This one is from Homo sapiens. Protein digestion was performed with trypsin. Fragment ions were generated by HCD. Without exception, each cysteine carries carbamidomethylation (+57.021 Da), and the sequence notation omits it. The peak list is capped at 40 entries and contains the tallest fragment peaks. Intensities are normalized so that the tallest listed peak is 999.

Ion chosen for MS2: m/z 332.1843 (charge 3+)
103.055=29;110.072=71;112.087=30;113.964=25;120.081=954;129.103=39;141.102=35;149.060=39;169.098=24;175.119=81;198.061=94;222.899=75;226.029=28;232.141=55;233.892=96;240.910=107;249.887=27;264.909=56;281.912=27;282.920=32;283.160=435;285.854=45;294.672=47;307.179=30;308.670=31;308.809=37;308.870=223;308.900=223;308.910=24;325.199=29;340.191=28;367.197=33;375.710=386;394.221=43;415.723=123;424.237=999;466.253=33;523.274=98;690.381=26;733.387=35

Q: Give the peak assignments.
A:
H immonium: 110.072
R-NH3 immonium: 112.087
F immonium: 120.081
internal-PA-CO: 141.102
internal-PA: 169.098
y1: 175.119
y2: 232.141
y8+++: 283.160
internal-PAR: 325.199
y6++: 340.191
y7-NH3++: 367.197
y7++: 375.710
y8-NH3++: 415.723
y8++: 424.237
y4: 466.253
y5: 523.274
y7-NH3: 733.387

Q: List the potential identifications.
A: FPARGPHGR
Certainty: confident